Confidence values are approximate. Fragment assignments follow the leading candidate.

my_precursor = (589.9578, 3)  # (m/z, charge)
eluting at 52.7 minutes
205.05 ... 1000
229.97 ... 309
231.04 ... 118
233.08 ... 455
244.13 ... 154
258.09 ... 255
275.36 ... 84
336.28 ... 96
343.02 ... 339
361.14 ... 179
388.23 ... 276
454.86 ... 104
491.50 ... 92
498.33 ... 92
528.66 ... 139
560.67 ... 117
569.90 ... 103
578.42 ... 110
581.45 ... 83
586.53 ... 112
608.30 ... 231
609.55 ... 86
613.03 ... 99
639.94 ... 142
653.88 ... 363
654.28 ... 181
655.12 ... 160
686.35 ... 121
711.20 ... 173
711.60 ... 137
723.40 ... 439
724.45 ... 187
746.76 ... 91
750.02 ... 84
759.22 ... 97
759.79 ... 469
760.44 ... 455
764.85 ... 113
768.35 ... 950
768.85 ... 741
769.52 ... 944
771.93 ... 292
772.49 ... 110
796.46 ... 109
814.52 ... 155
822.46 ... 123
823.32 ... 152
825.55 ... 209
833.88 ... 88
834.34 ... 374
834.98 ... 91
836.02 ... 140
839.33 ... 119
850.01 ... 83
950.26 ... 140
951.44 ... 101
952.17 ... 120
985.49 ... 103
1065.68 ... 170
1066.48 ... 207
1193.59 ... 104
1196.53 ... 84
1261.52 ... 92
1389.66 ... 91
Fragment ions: 388.23 (y3), 608.30 (y5), 723.40 (y6), 822.46 (y7), 1065.68 (y9), 1193.59 (y10), 653.88 (y11++), 711.60 (y12++), 768.35 (y13++), 834.34 (y14++), 233.08 (b2), 609.55 (b11++), 258.09 (y2-NH3), 686.35 (b6-NH3), 205.05 (a2), 724.45 (y6 isotope)
Leading candidate: TMNDLQDKVDGYLQK [near certain, 99%]
Modified residues: none
Calculated monoisotopic mass: 1766.8509 Da
Matched intensity: 38%
Residues the ladder does not order: D7-K8, L13-K15

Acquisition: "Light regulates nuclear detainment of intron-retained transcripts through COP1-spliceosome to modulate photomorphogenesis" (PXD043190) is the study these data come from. The origin of the sample is Arabidopsis thaliana. Sample details: genotype: DCS6 overexpression (YFP tag); treatment: immunoprecipitation bait DCS6 (YFP tag). Proteolysis was carried out with trypsin. Peptides were fragmented with HCD and the spectra were recorded on Orbitrap Fusion. Fragments were measured at unit resolution, so match them within 0.5 m/z.